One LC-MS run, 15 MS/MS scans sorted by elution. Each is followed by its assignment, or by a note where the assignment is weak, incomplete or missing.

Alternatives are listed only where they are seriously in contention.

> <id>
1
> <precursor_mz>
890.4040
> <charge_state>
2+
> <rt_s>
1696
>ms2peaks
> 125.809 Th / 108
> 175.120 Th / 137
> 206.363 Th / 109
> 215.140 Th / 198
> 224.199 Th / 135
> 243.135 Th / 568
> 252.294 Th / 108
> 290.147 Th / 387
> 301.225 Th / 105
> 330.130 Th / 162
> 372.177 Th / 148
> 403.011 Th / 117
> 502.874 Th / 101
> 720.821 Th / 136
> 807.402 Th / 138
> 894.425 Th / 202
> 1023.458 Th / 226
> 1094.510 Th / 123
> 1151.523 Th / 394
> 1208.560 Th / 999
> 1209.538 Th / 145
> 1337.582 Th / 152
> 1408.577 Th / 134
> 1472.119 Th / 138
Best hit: LEEAEGGAESQFEIN(deam)R, 0.95
Modifications: deamidation on N15 | Organism: Periplaneta americana
Labelled peaks: 175.120: y1, 290.147: y2, 807.402: y6, 894.425: y7, 1023.458: y8, 1094.510: y9, 1151.523: y10, 1208.560: y11, 1337.582: y12, 243.135: b2, 372.177: b3, 215.140: a2, 330.130: EEA internal

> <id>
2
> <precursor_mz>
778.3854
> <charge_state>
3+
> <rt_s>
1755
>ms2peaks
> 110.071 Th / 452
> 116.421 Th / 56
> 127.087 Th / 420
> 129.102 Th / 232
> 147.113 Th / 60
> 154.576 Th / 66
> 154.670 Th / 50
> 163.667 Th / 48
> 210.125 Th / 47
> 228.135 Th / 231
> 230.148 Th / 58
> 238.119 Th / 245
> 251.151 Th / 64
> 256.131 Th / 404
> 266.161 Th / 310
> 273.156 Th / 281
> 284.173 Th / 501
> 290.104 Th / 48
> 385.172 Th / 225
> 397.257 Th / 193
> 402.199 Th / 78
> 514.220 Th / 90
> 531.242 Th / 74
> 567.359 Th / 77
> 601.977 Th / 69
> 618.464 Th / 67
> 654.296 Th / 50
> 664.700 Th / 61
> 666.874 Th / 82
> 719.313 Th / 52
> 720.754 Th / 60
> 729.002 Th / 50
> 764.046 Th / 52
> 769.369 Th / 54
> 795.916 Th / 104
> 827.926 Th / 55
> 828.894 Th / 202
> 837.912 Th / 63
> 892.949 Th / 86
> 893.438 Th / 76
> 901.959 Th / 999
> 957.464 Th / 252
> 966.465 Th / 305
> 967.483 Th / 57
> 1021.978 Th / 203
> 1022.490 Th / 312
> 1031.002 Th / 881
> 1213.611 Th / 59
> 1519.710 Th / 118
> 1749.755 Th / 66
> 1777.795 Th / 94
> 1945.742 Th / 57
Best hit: TK(carb)EEPDEEFRYEAVAVIHK, 0.90
Modifications: carbamylation on K2
Labelled peaks: 147.113: y1, 284.173: y2, 397.257: y3, 567.359: y5, 666.874: y11²⁺, 795.916: y13²⁺, 901.959: y15²⁺, 1031.002: y17²⁺, 273.156: b2, 402.199: b3, 531.242: b4, 129.102: y1-H2O, 266.161: y2-H2O, 892.949: y15-H2O²⁺, 893.438: y15-NH3²⁺, 1022.490: y17-NH3²⁺, 256.131: b2-NH3, 385.172: b3-NH3, 514.220: b4-NH3, 1749.755: b14-NH3, 251.151: IH internal, 110.071: imm(H)

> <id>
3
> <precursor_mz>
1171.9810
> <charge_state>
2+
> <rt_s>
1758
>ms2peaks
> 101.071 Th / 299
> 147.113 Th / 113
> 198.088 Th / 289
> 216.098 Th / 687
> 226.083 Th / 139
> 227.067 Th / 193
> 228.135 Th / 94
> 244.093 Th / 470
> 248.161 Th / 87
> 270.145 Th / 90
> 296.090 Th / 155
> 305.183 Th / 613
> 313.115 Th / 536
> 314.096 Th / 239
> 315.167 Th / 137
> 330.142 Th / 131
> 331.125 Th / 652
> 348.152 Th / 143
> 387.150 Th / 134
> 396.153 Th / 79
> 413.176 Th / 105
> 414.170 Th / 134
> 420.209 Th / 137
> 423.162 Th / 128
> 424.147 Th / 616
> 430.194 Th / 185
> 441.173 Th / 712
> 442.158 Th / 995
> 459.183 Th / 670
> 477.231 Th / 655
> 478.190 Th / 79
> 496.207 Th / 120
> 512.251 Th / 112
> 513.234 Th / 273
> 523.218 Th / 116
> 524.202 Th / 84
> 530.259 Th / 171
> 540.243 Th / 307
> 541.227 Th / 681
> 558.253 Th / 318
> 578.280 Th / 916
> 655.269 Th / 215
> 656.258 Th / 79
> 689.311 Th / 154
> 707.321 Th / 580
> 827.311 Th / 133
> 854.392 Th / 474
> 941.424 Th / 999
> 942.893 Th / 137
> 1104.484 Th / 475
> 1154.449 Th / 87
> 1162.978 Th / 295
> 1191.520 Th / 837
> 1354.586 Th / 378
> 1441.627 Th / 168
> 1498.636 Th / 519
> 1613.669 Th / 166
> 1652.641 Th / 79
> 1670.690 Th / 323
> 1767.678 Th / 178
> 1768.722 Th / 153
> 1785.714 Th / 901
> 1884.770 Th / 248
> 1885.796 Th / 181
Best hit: QDSQVN(deam)GDGSYSYSFETGDGTK, 0.99
Modifications: deamidation on N6 | Organism: Periplaneta americana
Labelled peaks: 147.113: y1, 248.161: y2, 305.183: y3, 420.209: y4, 477.231: y5, 578.280: y6, 707.321: y7, 854.392: y8, 941.424: y9, 1104.484: y10, 1191.520: y11, 1354.586: y12, 1441.627: y13, 1498.636: y14, 1613.669: y15, 1670.690: y16, 1785.714: y17, 1884.770: y18, 942.893: y18²⁺, 244.093: b2, 331.125: b3, 459.183: b4, 558.253: b5, 689.311: y7-H2O, 226.083: b2-H2O, 227.067: b2-NH3, 313.115: b3-H2O, 314.096: b3-NH3, 441.173: b4-H2O, 442.158: b4-NH3, 540.243: b5-H2O, 541.227: b5-NH3, 655.269: b6-H2O, 656.258: b6-NH3, 827.311: b8-H2O, 101.071: a1, 216.098: a2, 530.259: a5, 1162.978: precursor-H2O²⁺, 228.135: QV internal, 315.167: SQV internal, 387.150: VN(deam)GD internal, 414.170: YSY internal, 430.194: DSQV internal

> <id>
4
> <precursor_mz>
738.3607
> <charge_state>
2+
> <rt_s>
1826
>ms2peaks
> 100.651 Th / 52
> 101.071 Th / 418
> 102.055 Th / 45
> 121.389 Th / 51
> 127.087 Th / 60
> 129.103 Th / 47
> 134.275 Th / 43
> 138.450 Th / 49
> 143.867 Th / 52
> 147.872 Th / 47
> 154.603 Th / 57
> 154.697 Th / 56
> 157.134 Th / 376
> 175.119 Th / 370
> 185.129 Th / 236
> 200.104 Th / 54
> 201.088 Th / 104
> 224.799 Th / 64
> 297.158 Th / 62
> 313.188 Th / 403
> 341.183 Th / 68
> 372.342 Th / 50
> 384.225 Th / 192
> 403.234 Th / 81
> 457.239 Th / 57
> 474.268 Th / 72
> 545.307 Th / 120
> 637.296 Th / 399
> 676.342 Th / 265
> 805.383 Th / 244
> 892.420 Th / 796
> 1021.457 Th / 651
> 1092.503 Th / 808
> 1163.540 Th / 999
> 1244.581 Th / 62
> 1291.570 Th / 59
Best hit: ALQAAESEMAALN(deam)R, 0.98
Modifications: deamidation on N13
Labelled peaks: 175.119: y1, 403.234: y3, 474.268: y4, 545.307: y5, 676.342: y6, 805.383: y7, 892.420: y8, 1021.457: y9, 1092.503: y10, 1163.540: y11, 185.129: b2, 313.188: b3, 384.225: b4, 457.239: y4-NH3, 637.296: y12-H2O²⁺, 157.134: a2, 200.104: QA internal, 201.088: AE internal, 101.071: imm(Q), 102.055: imm(E)

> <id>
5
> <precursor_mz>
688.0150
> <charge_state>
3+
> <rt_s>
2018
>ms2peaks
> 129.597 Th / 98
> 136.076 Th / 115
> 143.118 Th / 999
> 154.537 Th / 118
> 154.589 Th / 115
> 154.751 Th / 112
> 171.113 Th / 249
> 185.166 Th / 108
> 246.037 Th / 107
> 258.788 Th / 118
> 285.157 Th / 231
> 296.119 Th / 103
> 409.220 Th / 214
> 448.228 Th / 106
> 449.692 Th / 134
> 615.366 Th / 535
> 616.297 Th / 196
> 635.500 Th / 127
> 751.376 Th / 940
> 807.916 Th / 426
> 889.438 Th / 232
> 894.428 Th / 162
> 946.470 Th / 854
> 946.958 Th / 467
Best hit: GINYLGNVIEGN(deam)SDGINRR, 0.80; none of these, 0.20
Labelled peaks: 615.366: y5, 409.220: y7²⁺, 616.297: y11²⁺, 751.376: y14²⁺, 807.916: y15²⁺, 889.438: y16²⁺, 946.470: y17²⁺, 171.113: b2, 285.157: b3, 448.228: b4, 143.118: a2, 136.076: imm(Y)

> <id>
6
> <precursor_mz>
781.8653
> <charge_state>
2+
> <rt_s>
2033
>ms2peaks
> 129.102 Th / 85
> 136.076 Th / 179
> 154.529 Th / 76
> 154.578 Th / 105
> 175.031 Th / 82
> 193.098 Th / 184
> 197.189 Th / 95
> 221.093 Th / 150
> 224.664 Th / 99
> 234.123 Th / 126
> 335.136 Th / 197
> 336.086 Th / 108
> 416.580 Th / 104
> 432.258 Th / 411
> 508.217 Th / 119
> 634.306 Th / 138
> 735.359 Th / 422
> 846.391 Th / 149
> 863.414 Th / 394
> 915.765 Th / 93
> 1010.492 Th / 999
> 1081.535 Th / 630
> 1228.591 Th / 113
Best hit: GYNFAFQTSDGISR, 0.99
Modifications: none | Organism: Periplaneta americana
Labelled peaks: 432.258: y4, 634.306: y6, 735.359: y7, 863.414: y8, 1010.492: y9, 1081.535: y10, 1228.591: y11, 221.093: b2, 335.136: b3, 846.391: y8-NH3, 193.098: a2, 136.076: imm(Y)

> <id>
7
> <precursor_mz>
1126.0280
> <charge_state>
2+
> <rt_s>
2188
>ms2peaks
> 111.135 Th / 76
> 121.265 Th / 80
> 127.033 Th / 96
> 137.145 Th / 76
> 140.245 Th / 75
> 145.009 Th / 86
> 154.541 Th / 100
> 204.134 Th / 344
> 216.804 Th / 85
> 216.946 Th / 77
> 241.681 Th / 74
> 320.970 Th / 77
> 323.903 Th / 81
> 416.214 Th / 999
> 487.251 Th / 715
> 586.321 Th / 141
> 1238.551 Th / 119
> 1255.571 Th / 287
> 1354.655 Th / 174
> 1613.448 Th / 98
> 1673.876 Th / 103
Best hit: LGPNDDGEVVQGSFSYVAPDGK, 0.90
Modifications: none | Organism: Periplaneta americana
Labelled peaks: 204.134: y2, 416.214: y4, 487.251: y5, 586.321: y6, 1354.655: y13

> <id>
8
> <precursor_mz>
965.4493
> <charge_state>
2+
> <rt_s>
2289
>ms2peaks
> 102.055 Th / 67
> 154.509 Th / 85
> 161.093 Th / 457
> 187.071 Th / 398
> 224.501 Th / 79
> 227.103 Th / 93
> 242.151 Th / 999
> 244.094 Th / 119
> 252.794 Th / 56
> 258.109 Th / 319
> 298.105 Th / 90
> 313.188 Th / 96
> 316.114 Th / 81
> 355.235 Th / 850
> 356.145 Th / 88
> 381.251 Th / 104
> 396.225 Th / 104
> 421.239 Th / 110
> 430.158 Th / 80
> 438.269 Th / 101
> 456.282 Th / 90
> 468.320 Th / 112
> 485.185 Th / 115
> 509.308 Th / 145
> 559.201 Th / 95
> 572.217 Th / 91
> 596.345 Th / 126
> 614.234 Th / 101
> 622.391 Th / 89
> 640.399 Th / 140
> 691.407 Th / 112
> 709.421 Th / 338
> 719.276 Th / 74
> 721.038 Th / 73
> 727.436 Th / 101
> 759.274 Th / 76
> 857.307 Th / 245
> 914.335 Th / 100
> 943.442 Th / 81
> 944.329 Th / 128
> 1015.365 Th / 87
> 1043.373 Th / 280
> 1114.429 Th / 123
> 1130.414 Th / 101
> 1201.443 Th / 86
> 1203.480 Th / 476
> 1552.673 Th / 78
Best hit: IQLLTASPEEEEGGEGEAA, 0.90
Modifications: none
Labelled peaks: 161.093: y2, 242.151: b2, 355.235: b3, 468.320: b4, 640.399: b6, 727.436: b7, 622.391: b6-H2O, 709.421: b7-H2O, 187.071: EG internal, 227.103: PE internal, 244.094: EGG internal, 258.109: GEA internal, 298.105: EEG-H2O internal, 316.114: EEG internal, 356.145: PEE internal, 456.282: QLLT internal, 614.234: PEEEE internal, 102.055: imm(E)

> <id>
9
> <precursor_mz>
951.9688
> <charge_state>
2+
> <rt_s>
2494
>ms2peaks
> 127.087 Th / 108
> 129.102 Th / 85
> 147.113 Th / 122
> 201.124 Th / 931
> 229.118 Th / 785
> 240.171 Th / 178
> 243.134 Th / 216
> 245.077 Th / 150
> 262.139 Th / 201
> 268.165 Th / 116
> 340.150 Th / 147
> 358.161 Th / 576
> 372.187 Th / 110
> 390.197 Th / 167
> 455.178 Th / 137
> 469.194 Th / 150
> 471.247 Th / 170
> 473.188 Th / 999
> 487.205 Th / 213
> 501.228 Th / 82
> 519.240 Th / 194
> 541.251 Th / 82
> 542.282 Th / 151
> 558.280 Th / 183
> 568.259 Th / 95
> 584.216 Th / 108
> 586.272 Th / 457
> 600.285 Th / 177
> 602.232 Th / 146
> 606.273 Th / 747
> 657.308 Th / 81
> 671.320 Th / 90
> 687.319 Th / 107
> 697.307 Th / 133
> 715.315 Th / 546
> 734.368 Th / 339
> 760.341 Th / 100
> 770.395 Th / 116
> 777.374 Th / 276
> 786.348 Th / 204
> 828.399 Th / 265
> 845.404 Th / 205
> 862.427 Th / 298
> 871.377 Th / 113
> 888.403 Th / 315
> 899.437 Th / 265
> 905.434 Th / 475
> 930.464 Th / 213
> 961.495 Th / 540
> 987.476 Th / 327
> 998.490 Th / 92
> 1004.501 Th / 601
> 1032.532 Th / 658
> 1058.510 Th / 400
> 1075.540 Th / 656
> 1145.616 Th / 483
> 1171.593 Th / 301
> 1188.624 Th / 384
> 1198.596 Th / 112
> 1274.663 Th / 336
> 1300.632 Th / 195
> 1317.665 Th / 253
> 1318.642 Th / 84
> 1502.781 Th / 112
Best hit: DIEDLELAVQK(carb)SEQDK, 0.90
Modifications: carbamylation on K11 | Organism: Periplaneta americana
Labelled peaks: 147.113: y1, 262.139: y2, 390.197: y3, 519.240: y4, 606.273: y5, 777.374: y6, 905.434: y7, 1004.501: y8, 1075.540: y9, 1188.624: y10, 1317.665: y11, 229.118: b2, 358.161: b3, 473.188: b4, 586.272: b5, 715.315: b6, 828.399: b7, 899.437: b8, 129.102: y1-H2O, 372.187: y3-H2O, 501.228: y4-H2O, 760.341: y6-NH3, 888.403: y7-NH3, 987.476: y8-NH3, 1058.510: y9-NH3, 1171.593: y10-NH3, 1300.632: y11-NH3, 340.150: b3-H2O, 455.178: b4-H2O, 568.259: b5-H2O, 697.307: b6-H2O, 201.124: a2, 558.280: a5, 687.319: a6, 243.134: IE internal, 245.077: ED internal, 471.247: IEDL internal, 487.205: EDLE internal

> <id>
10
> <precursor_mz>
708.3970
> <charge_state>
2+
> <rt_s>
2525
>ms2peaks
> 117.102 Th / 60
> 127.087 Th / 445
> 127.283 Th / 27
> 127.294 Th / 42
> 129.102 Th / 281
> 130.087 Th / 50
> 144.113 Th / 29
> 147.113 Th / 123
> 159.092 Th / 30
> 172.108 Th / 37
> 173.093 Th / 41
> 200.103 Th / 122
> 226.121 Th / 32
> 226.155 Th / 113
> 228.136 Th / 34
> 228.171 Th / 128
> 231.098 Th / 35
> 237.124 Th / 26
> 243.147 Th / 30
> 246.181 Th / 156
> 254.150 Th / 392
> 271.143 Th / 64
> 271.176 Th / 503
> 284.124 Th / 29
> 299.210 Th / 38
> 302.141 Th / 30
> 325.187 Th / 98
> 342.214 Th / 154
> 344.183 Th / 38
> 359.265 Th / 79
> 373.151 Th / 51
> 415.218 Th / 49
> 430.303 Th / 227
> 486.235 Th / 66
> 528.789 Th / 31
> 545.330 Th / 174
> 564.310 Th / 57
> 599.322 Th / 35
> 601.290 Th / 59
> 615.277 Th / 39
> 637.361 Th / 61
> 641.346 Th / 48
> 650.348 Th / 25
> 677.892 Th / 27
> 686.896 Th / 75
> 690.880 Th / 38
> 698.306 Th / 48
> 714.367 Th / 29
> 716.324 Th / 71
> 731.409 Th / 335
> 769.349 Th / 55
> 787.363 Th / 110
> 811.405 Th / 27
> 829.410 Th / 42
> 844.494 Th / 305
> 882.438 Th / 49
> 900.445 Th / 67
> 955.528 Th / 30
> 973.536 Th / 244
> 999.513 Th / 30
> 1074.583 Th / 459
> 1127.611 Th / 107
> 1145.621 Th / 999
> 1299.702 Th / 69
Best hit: VK(carb)ATELWDAIVK, 0.90
Modifications: carbamylation on K2 | Organism: Periplaneta americana
Labelled peaks: 147.113: y1, 246.181: y2, 359.265: y3, 430.303: y4, 545.330: y5, 731.409: y6, 844.494: y7, 973.536: y8, 1074.583: y9, 1145.621: y10, 271.176: b2, 342.214: b3, 129.102: y1-H2O, 130.087: y1-NH3, 228.171: y2-H2O, 955.528: y8-H2O, 528.789: y9-H2O²⁺, 1127.611: y10-H2O, 564.310: y10-H2O²⁺, 1299.702: y11-NH3, 650.348: y11-NH3²⁺, 254.150: b2-NH3, 325.187: b3-NH3, 173.093: AT internal, 231.098: TE internal, 243.147: K(carb)A internal, 344.183: TEL internal, 373.151: WDA internal, 415.218: ATEL internal, 486.235: LWDA internal, 159.092: imm(W)

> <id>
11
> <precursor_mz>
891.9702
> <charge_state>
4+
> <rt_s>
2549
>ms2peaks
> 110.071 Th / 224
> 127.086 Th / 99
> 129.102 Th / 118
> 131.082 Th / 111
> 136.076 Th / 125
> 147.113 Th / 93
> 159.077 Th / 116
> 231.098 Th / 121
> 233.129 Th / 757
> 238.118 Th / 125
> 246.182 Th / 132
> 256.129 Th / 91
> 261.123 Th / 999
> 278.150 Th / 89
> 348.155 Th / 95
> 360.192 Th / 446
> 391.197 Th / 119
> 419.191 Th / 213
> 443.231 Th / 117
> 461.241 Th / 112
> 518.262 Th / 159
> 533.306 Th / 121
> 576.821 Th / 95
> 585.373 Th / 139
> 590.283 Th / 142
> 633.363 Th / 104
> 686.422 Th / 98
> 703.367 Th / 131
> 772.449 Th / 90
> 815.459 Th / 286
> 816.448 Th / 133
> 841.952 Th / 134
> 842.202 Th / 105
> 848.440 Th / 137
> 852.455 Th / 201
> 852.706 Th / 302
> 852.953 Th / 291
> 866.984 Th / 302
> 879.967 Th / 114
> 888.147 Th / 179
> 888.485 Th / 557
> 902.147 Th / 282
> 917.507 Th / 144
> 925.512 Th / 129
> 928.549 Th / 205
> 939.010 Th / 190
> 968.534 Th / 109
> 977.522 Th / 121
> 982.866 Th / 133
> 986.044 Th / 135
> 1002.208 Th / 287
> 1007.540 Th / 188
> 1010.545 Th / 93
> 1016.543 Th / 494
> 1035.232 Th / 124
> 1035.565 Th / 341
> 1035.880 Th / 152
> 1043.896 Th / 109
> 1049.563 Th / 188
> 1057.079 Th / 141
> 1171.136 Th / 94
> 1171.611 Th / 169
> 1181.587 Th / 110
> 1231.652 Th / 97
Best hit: ASPYVTELSLYDIVHTPGVAADLSHIETPAK(carb)VK, 0.70; none of these, 0.30
Labelled peaks: 147.113: y1, 246.182: y2, 585.373: y5, 686.422: y6, 815.459: y7, 928.549: y8, 533.306: y9²⁺, 576.821: y10²⁺, 633.363: y11²⁺, 888.485: y17²⁺, 939.010: y18²⁺, 1007.540: y19²⁺, 1057.079: y20²⁺, 1171.136: y22²⁺, 902.147: y25³⁺, 982.866: y27³⁺, 1016.543: y28³⁺, 1049.563: y29³⁺, 852.455: y31⁴⁺, 159.077: b2, 256.129: b3, 419.191: b4, 518.262: b5, 129.102: y1-H2O, 879.967: y17-NH3²⁺, 238.118: b3-H2O, 131.082: a2, 391.197: a4, 348.155: SPY internal, 360.192: PYV internal, 461.241: PYVT internal, 590.283: PYVTE internal, 703.367: PYVTEL internal, 110.071: imm(H), 136.076: imm(Y), 852.706: y31⁴⁺ 13C, 852.953: y31⁴⁺ 13C2

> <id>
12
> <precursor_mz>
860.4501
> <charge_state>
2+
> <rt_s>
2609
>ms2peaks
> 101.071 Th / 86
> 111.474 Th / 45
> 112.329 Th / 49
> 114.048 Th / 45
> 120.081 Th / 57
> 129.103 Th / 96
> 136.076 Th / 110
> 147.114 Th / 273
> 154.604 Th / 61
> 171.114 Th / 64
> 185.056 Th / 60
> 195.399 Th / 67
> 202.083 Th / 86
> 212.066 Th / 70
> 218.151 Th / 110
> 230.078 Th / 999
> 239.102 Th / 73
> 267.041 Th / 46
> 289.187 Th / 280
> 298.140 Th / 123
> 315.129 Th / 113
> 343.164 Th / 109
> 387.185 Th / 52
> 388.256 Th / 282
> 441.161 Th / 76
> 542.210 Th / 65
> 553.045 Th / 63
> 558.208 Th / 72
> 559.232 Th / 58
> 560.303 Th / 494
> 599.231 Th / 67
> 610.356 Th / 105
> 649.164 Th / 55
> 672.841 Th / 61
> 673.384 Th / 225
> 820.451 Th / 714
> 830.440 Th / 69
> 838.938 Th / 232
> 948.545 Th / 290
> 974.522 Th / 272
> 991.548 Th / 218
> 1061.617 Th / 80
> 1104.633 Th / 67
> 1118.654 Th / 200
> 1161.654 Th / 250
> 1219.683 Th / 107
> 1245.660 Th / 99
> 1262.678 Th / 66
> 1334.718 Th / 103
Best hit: DNLDTGLK(carb)FLGDVAAK, 0.90
Modifications: carbamylation on K8 | Organism: Periplaneta americana
Labelled peaks: 147.114: y1, 218.151: y2, 289.187: y3, 388.256: y4, 560.303: y6, 673.384: y7, 820.451: y8, 991.548: y9, 1104.633: y10, 1161.654: y11, 230.078: b2, 343.164: b3, 559.232: b5, 129.103: y1-H2O, 974.522: y9-NH3, 1245.660: y12-NH3, 212.066: b2-H2O, 441.161: b4-NH3, 542.210: b5-NH3, 599.231: b6-NH3, 202.083: a2, 171.114: GL internal, 387.185: LDTG internal, 120.081: imm(F)

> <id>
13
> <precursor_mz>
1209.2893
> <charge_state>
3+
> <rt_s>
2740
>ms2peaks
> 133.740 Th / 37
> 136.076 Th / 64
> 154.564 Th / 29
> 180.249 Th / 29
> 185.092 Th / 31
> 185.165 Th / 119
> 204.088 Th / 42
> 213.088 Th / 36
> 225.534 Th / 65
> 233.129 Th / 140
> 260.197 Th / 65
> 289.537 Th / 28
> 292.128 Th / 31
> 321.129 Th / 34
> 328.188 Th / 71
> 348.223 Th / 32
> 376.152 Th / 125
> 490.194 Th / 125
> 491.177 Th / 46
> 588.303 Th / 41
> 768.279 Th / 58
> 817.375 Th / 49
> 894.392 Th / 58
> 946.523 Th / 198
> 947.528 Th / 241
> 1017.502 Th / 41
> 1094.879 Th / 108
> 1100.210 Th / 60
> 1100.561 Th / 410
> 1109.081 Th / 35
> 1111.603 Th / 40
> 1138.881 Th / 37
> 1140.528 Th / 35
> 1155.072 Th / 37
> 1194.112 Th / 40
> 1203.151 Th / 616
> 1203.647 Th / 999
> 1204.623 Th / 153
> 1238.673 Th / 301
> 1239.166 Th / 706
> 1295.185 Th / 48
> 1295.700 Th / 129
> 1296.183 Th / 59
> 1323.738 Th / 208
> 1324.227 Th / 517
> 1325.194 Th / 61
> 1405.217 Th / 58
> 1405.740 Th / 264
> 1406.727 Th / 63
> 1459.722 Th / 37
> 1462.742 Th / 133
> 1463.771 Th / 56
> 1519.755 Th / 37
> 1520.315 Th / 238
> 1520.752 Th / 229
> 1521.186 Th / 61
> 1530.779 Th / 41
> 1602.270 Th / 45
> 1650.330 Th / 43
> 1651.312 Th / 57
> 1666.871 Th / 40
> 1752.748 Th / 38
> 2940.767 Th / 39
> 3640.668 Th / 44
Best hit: IVDPYNNYGLAPSSLQNIYTALRDPAN(deam)YQILK, 0.60; IVDPYNNYGLAPSSLQNIYTALRDPANYQ(deam)ILK, 0.10; none of these, 0.30
Labelled peaks (first sequence): 260.197: y2, 947.528: y8, 1666.871: y14, 1111.603: y19²⁺, 1203.647: y21²⁺, 1239.166: y22²⁺, 1295.700: y23²⁺, 1324.227: y24²⁺, 1405.740: y25²⁺, 1462.742: y26²⁺, 1519.755: y27²⁺, 328.188: b3, 588.303: b5, 185.165: a2, 185.092: PS internal, 213.088: DP internal, 292.128: YQ internal, 376.152: DPY internal, 490.194: DPYN internal, 136.076: imm(Y)

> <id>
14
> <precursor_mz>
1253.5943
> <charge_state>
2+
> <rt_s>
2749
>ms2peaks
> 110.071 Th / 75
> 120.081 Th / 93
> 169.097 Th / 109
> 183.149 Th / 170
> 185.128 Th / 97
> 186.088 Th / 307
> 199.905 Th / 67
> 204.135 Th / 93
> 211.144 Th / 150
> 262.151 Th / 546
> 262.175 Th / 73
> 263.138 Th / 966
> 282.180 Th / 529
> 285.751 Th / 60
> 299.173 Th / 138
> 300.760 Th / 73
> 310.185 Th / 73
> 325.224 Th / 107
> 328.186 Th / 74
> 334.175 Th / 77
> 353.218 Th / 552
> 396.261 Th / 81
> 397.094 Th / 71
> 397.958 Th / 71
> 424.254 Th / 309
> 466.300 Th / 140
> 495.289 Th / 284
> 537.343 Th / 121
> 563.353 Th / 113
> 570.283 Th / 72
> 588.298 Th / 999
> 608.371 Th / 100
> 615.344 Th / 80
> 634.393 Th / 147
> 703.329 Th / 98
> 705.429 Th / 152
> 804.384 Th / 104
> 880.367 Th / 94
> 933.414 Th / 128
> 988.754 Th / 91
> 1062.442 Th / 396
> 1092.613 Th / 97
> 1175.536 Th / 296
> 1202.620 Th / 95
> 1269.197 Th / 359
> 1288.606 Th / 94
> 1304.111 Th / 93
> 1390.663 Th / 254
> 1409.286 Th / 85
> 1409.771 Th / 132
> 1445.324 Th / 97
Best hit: GQLFDDAELQTLIEETDPEGTGK, 0.90
Modifications: none | Organism: Periplaneta americana
Labelled peaks: 204.135: y2, 588.298: y6, 703.329: y7, 804.384: y8, 933.414: y9, 1062.442: y10, 1175.536: y11, 1288.606: y12, 186.088: b2, 299.173: b3, 570.283: y6-H2O, 120.081: imm(F)

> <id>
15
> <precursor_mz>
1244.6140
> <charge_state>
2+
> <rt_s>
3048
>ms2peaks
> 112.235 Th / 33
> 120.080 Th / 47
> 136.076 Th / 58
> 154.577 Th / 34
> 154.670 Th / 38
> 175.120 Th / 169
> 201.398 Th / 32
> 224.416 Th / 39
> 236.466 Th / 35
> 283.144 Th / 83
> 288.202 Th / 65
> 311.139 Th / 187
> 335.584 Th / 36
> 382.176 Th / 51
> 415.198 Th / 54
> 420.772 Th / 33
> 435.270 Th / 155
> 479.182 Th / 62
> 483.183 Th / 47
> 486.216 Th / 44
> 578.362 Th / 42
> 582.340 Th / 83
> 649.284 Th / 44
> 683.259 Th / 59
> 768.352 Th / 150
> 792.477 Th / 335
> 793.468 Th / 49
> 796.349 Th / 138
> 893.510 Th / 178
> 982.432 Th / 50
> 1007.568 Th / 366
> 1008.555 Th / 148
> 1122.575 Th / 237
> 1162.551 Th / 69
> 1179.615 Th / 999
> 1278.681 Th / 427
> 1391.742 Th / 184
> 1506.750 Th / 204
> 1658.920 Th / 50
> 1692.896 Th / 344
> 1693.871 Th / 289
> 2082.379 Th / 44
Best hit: FYAEDGIWDLVGN(deam)NTPIFFIR, 0.55; FYAEDGIWDLVGNN(deam)TPIFFIR, 0.45
Organism: Periplaneta americana
Labelled peaks (first sequence): 175.120: y1, 288.202: y2, 435.270: y3, 582.340: y4, 792.477: y6, 893.510: y7, 1007.568: y8, 1179.615: y10, 1278.681: y11, 1692.896: y14, 311.139: b2, 382.176: b3, 683.259: b6, 796.349: b7, 982.432: b8, 1162.551: y20-NH3²⁺, 283.144: a2, 768.352: a7, 415.198: IWD internal, 120.080: imm(F), 136.076: imm(Y)

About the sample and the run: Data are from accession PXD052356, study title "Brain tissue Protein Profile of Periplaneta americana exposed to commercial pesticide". Species of origin: Periplaneta americana. Brain lysate in urea/thiourea buffer, TCEP/DTT reduction, trypsin digestion, desalting; EASY-nLC 1200 with PepMap C18 50 cm column, 60 min gradient; Q Exactive Plus Orbitrap, m/z 350-2000. Conditions of this sample: material: brain tissue; treatment: commercial pesticide (Laxman Rekha). Protease for the digest: trypsin. The technique used to fragment the peptides was HCD.